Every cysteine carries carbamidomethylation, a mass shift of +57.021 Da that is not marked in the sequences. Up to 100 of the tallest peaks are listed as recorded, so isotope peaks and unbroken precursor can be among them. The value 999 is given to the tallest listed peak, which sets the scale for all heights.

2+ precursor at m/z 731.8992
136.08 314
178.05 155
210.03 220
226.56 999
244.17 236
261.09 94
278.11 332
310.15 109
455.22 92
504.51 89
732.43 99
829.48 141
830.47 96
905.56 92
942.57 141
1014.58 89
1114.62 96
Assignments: 244.17 is y2 +PK, 829.48 is y9, 942.57 is y10 +L, 1114.62 is y12 +TA, 278.11 is b2 +YN, 261.09 is b2-NH3, 136.08 is Y immonium
Candidates, best first:
  YNATALSAAGISVPK, 90%
Chemical formula: C65H107N17O21 | Theoretical neutral mass: 1461.7827 Da | Error: +0.8 ppm | Bonds covered: 5 of 14 | Neutral mass: 1461.784 Da | Order taken from the database: Y1-N2, T4-A5, S7-V13, P14-K15

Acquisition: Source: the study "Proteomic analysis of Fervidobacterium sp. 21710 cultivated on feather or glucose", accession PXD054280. Sample details: organism: Fervidobacterium sp; strain: DSM 21710; genome: CP126500. The digest was prepared with trypsin. MS instrument: Orbitrap Exploris 480.